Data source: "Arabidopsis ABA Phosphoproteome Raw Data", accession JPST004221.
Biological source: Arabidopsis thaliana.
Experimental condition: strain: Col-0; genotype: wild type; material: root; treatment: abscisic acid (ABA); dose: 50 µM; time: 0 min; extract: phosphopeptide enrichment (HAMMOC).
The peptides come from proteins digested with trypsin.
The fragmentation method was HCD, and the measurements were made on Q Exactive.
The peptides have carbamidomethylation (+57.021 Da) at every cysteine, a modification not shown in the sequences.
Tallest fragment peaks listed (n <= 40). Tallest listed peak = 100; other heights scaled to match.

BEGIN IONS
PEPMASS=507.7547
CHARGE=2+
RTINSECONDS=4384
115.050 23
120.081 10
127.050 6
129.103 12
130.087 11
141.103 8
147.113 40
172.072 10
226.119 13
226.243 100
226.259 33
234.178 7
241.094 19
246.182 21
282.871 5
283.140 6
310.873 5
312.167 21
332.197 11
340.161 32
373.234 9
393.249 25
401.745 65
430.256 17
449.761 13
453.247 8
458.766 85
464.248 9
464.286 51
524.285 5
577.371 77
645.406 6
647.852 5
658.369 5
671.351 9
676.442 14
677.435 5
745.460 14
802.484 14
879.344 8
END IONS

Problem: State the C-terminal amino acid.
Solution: Lysine (K).

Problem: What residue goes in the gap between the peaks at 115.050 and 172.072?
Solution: Here the gap is 57.022, a match for glycine (G) with its residue mass of 57.021.

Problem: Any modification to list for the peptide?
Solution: Yes, the peptide has phosphorylation on S4.

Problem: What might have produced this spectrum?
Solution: GGGS[Phospho]VIAFVK
Estimated confidence: very strong

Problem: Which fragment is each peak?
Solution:
p-H3PO4²⁺	458.77
y5	577.37
y8-H3PO4²⁺	401.75
y4	464.29
y1	147.11
b5-H3PO4	340.16
y3	393.25
b2	115.05
y2	246.18
b4-H3PO4	241.09
y9-H3PO4²⁺	430.26
y6	676.44
y8-H3PO4	802.48
y7-H3PO4	745.46
y1-H2O	129.10
y1-NH3	130.09
internal IAF	332.20
b3	172.07
Imm-F	120.08
y7-H3PO4²⁺	373.23
b8-H3PO4	671.35
b6-H3PO4	453.25
b7-H3PO4	524.29

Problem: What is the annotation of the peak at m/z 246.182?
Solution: m/z 246.182 = y2; the last 2 residues (VK), charge 1+.

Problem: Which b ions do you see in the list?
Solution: b2 and b3.

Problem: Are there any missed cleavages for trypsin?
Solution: Zero.